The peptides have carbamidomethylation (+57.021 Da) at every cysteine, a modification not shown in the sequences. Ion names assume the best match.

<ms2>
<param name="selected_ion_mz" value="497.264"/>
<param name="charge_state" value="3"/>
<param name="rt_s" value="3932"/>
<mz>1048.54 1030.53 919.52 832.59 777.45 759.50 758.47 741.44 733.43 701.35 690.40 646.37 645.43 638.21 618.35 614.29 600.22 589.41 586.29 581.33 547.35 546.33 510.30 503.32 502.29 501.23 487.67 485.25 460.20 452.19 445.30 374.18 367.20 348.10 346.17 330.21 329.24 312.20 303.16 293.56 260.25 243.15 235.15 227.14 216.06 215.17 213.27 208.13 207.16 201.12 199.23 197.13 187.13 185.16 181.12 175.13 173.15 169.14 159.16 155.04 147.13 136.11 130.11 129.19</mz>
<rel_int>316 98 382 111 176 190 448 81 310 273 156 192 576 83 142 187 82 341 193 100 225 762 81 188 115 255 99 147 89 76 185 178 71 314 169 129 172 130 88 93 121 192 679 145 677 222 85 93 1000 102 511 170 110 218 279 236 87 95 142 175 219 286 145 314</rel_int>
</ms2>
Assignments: 175.13 = y1; 303.16 = y2; 503.32 = y4; 618.35 = y5; 733.43 = y6; 367.20 = y6++; 832.59 = y7; 919.52 = y8; 460.20 = y8++; 1048.54 = y9; 581.33 = y10++; 638.21 = y11++; 216.06 = b2; 329.24 = b3; 452.19 = y8-NH3++; 312.20 = b3-NH3; 485.25 = b9-H2O++ or y4-H2O
Candidate peptides:
1. SQIIESVDDSLKR, 0.99
Explained intensity: 23%
Bond coverage: 10 of 12
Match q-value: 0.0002
Source protein: NADP-dependent oxidoreductase domain-containing protein (AB1Y20_006314, A0AB34J1X5)
Residues: 132-144
Neutral mass: 1488.770 Da

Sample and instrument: Organism: Prymnesium parvum. The sample: strain: 12B1; material: lyophilized cell pellet; extract: tryptic peptides (urea/SDS lysate). Protease for the digest: trypsin. Instrument: Orbitrap Fusion (fragmentation by HCD). Fragment m/z values are accurate only to about 0.5.